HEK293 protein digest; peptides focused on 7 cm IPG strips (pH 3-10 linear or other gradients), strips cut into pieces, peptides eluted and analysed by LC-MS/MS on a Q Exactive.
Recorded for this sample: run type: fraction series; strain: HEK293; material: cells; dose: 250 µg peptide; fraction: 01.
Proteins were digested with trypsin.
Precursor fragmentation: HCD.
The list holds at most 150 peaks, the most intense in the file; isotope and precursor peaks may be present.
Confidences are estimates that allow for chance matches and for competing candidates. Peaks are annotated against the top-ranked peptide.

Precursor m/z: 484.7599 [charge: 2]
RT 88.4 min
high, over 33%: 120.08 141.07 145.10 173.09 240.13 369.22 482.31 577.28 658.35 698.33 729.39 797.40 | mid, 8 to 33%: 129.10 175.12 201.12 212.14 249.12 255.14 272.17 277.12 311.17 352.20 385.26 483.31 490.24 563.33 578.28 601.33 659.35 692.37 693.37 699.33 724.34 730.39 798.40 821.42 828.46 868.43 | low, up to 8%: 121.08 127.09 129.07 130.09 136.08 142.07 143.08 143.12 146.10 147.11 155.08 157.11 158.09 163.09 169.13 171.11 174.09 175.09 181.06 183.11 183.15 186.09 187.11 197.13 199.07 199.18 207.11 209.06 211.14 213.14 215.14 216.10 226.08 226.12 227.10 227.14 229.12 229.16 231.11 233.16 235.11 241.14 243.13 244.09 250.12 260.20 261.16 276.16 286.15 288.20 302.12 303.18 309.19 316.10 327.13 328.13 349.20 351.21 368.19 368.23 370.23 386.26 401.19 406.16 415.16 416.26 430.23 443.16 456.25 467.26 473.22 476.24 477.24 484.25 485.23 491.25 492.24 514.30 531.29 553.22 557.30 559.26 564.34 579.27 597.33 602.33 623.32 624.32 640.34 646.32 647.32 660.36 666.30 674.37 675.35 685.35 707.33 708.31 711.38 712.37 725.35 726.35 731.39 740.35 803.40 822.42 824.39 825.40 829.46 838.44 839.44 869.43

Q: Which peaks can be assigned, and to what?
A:
175.12: y1 +R
272.17: y2 +P
385.26: y3 +L
514.30: y4 +E
601.33: y5 +S
658.35: y6 +G
729.39: y7 +A
828.46: y8 +V
141.07: b1 +[Carbamyl]-P
240.13: b2 +V
311.17: b3 +A
368.19: b4 +G
157.11: y1-H2O
158.09: y1-NH3
255.14: y2-NH3
368.23: y3-NH3
640.34: y6-H2O
711.38: y7-H2O
212.14: a2
476.24: precursor-NH3^2
216.10: int AGS
142.07: b1 M+1
213.14: a2 M+1
241.14: b2 M+1
386.26: y3 M+1
602.33: y5 M+1
659.35: y6 M+1
660.36: y6 M+2
730.39: y7 M+1
731.39: y7 M+2
829.46: y8 M+1

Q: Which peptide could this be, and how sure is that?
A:
* [Carbamyl]-PVAGSELPR: confident, 99%

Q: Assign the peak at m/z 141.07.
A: Peak m/z 141.07 -> b1: the first residue (P), charge 1+.

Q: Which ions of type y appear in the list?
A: y1, y2, y3, y4, y5, y6, y7 and y8.

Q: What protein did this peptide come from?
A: Thymidylate synthase (TYMS, P04818), residues 2 to 10.

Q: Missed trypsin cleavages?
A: Count: 0.